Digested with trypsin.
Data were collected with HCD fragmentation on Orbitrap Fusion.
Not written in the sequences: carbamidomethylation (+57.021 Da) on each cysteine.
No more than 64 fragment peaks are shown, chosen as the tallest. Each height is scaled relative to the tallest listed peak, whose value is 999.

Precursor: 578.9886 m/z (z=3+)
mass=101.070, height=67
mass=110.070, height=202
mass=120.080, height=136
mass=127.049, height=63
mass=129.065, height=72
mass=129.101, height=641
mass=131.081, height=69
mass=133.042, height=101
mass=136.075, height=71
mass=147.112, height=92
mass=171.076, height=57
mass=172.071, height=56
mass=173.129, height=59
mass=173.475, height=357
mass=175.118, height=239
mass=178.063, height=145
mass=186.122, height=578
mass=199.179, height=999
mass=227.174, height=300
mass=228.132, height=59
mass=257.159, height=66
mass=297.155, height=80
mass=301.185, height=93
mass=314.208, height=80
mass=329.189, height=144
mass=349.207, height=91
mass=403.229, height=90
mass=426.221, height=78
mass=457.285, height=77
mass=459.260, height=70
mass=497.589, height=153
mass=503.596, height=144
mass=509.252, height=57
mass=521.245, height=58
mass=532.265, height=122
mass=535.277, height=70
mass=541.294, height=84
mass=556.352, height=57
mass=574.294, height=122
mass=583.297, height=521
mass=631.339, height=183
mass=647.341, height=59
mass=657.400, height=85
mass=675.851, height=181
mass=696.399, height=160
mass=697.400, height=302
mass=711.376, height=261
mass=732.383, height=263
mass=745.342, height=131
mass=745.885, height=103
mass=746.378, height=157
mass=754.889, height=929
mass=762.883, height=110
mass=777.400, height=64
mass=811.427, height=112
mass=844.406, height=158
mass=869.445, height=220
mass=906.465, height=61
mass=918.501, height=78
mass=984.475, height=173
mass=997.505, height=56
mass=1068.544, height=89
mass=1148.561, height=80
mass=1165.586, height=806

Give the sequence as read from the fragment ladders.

With a charge of 3+, the precursor at m/z 578.9886 amounts to 1733.944 Da as a neutral molecule.

y ions, from the C-terminus, starting at water plus a proton (19.018):
y1 175.118: +156.100 = R
y3 403.229: +228.111 = a gap that fits D + L/I, or E + V, or M + P (order open)
y4 532.265: +129.036 = E
y5 631.339: +99.074 = V
y6 732.383: +101.044 = T
y7 869.445: +137.062 = H
y8 997.505: +128.060 = Q
y9 1068.544: +71.039 = A
y10 1165.586: +97.042 = P
Delta (MH+ - last y): 569.37 = unidentified residues

b ladder as read from the N-terminus, with a proton (1.007) as the base:
b2 227.174: +226.167 = perhaps L/I + L/I
b3 314.208: +87.034 = S

b 314.208 plus y 1165.586 differs from the neutral mass plus two protons by 256.16 = a gap that fits K + Q (order open)

What the steps support is {226.167}S{256.16}PAQHTVE{228.111}R; they leave the rest open.

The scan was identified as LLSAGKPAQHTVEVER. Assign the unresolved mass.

226.167: LL, 226.168 by calculation
256.16: AGK, 256.154 by calculation
228.111: VE, 228.111 by calculation
Calculated mass 1733.942 Da; observed 1733.944 Da.

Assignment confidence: 0.99
Fragment ions: {"y1": 175.118, "y3": 403.229, "y4": 532.265, "y5": 631.339, "y6": 732.383, "y7": 869.445, "y8": 997.505, "y9": 1068.544, "y10": 1165.586, "y10^2": 583.297, "y11^2": 647.341, "y12^2": 675.851, "y13^2": 711.376, "y14^2": 754.889, "y14^3": 503.596, "y15^2": 811.427, "b2": 227.174, "b3": 314.208, "y7-18^2": 426.221, "y10-17": 1148.561, "y10-18^2": 574.294, "y14-18^2": 745.885, "y14-17^2": 746.378, "a2": 199.179, "AG internal": 129.065, "GK internal": 186.122, "AGK internal": 257.159, "PAQ internal": 297.155, "Imm-Q": 101.070, "Imm-H": 110.070}